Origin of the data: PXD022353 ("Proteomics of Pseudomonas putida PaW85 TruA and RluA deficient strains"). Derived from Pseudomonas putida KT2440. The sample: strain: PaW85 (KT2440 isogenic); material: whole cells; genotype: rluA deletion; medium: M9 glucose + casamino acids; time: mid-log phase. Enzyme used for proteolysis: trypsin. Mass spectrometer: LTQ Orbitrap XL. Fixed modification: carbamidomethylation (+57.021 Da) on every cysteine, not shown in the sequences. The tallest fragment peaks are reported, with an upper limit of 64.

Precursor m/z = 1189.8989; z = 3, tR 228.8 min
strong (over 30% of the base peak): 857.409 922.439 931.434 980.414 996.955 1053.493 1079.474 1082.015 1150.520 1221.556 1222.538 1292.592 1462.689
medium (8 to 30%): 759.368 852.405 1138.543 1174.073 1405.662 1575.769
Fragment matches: b14^2+ 759.368, b15^2+ 852.405, b17-18^2+ 922.439, b17^2+ 931.434, y8 980.414, b18^2+ 996.955, b19^2+ 1053.493, y9 1079.474, b20^2+ 1082.015, b21^2+ 1138.543, y10 1150.520, b22^2+ 1174.073, y11 1221.556, y12 1292.592, y13 1405.662, y14 1462.689, y15 1575.769
Best candidate: AAFEHAQAHQQLANWSAMLGLAAAVSQDDTMQR
Posterior probability: 0.90
Modified residues: none | Theoretical neutral mass: 3566.6783 Da | Mass error: -1.0 ppm | Bonds covered: 11 of 32 | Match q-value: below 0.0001 | Taxon: Pseudomonas putida | Precursor neutral mass: 3566.675 Da